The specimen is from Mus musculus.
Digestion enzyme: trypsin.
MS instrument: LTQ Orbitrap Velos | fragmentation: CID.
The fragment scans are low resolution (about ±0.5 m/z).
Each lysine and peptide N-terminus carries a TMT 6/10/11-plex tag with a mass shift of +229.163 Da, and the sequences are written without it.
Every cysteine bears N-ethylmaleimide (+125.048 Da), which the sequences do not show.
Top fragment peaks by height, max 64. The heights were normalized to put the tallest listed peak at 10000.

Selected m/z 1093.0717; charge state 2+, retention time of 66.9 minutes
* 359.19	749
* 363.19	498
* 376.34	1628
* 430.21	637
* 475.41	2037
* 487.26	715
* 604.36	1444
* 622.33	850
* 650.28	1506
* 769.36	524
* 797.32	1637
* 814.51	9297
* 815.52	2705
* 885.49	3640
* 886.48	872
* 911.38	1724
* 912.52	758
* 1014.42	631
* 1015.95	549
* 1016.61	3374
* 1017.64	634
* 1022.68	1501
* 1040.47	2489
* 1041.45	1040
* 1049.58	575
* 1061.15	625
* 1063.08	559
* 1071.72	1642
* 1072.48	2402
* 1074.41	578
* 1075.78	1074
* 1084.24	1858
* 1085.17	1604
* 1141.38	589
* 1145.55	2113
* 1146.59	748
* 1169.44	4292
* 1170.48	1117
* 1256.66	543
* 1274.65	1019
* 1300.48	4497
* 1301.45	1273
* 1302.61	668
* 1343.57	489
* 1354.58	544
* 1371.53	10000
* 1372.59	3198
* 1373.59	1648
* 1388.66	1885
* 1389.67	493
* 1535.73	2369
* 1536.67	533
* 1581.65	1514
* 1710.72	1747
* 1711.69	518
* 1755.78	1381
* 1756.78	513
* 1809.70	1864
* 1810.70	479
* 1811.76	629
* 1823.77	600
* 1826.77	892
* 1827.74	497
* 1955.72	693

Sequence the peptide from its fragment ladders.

Precursor at m/z 1093.0717 and 2+, hence neutral mass 2184.129 Da.

y series, C-terminal residue first, counted from water plus a proton (19.018):
y1 376.34: +357.32 = K(+229.16)
y2 475.41: +99.07 = V
y3 604.36: +128.95 = E
y5 814.51: +210.15 = a gap that may be L/I + P (this step gives no order)
y6 885.49: +70.98 = A
y7 1016.61: +131.12 = M
y8 1145.55: +128.94 = E
y9 1274.65: +129.10 = E
y10 1388.66: +114.01 = N
y11 1535.73: +147.07 = F
y13 1755.78: +220.05 = a gap that may be G + Y (this step gives no order)
y14 1826.77: +70.99 = A
Delta mass, final y ion to intact peptide (MH+): 358.37 = E with the terminal +229.16

b series read N-terminus first; origin at a proton (1.007):
b2 430.21: +429.20 = a gap that may be A + E, or L/I + S, or T + V, after taking off the terminal +229.16 (this step gives no order)
b3 487.26: +57.05 = G
b4 650.28: +163.02 = Y
b5 797.32: +147.04 = F
b6 911.38: +114.06 = N
b7 1040.47: +129.09 = E
b8 1169.44: +128.97 = E
b9 1300.48: +131.04 = M
b10 1371.53: +71.05 = A
b12 1581.65: +210.12 = a gap that may be L/I + P (this step gives no order)
b13 1710.72: +129.07 = E
b14 1809.70: +98.98 = V
From the final b ion to the full peptide (MH+, water subtracted): 357.43 = K(+229.16)

That gives EAGYFNEEMA{210.12}EVK; these steps do not settle the rest.

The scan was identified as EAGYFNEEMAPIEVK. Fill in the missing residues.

210.12 = PI (calculated 210.137)
The whole peptide comes to 2184.118 Da, against 2184.129 measured.

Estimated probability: 0.99
Assignments:
376.34 → y1
430.21 → b2
475.41 → y2
487.26 → b3
604.36 → y3
622.33 → a4
650.28 → b4
769.36 → a5
797.32 → b5
814.51 → y5
815.52 → y5 isotope
885.49 → y6
886.48 → y6 isotope
911.38 → b6
912.52 → b6 isotope
1016.61 → y7
1017.64 → y7 isotope
1040.47 → b7
1041.45 → b7 isotope
1084.24 → precursor-H2O++
1141.38 → a8
1145.55 → y8
1146.59 → y8 isotope
1169.44 → b8
1170.48 → b8 isotope
1256.66 → y9-H2O
1274.65 → y9
1300.48 → b9
1301.45 → b9 isotope
1343.57 → a10
1354.58 → b10-NH3
1371.53 → b10
1372.59 → b10 isotope
1388.66 → y10
1389.67 → y10 isotope
1535.73 → y11
1536.67 → y11 isotope
1581.65 → b12
1710.72 → b13
1711.69 → b13 isotope
1755.78 → y13
1756.78 → y13 isotope
1809.70 → b14
1810.70 → b14 isotope
1826.77 → y14
1827.74 → y14 isotope